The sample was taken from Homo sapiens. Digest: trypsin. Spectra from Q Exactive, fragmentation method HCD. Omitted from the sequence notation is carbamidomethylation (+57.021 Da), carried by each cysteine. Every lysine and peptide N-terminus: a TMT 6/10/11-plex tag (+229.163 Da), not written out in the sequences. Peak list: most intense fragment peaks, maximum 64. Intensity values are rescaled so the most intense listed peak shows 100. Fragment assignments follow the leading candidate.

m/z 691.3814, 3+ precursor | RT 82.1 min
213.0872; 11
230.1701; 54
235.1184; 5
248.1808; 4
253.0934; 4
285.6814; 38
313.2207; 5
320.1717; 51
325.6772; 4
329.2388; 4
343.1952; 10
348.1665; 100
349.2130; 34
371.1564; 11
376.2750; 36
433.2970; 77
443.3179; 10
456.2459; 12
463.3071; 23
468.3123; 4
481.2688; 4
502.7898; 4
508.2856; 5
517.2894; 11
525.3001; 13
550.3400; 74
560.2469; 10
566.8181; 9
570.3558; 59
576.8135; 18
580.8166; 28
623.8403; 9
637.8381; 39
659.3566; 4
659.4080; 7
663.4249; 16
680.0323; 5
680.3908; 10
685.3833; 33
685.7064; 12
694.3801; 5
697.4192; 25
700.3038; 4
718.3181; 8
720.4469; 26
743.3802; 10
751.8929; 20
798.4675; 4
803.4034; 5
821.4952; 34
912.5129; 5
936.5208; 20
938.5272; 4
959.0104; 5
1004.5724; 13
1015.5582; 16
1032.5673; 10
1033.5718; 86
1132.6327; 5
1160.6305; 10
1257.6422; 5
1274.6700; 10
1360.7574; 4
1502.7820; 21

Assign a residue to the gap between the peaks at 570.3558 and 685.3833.
The interval measures 115.0275 and matches aspartate (D), residue mass 115.0269.

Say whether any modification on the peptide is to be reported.
No, there is none to report.

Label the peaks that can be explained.
y1 376.2750 | y2 433.2970 | y3 570.3558 | y3²⁺ 285.6814 | y4 685.3833 | y4²⁺ 343.1952 | y5 798.4675 | y6 912.5129 | b1 329.2388 | b4 697.4192 | b4²⁺ 349.2130 | b6²⁺ 481.2688 | b7 1032.5673 | b8 1160.6305 | b8²⁺ 580.8166 | b9 1274.6700 | b9²⁺ 637.8381 | b10²⁺ 694.3801 | b11 1502.7820 | b11²⁺ 751.8929 | b2-NH3 468.3123 | b4-NH3 680.3908 | b9-NH3 1257.6422 | b11-NH3²⁺ 743.3802 | a7 1004.5724 | a8 1132.6327 | precursor-NH3³⁺ 685.7064 | PD internal 213.0872 | DH internal 253.0934 | whole tag 230.1701

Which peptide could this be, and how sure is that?
VRPDYTAQNLDHGK (99%)

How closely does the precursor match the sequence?
Calculation gives m/z 691.3812, hence an error of +0.4 ppm.

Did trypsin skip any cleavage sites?
Zero.

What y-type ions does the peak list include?
y1, y2, y3, y4, y5 and y6.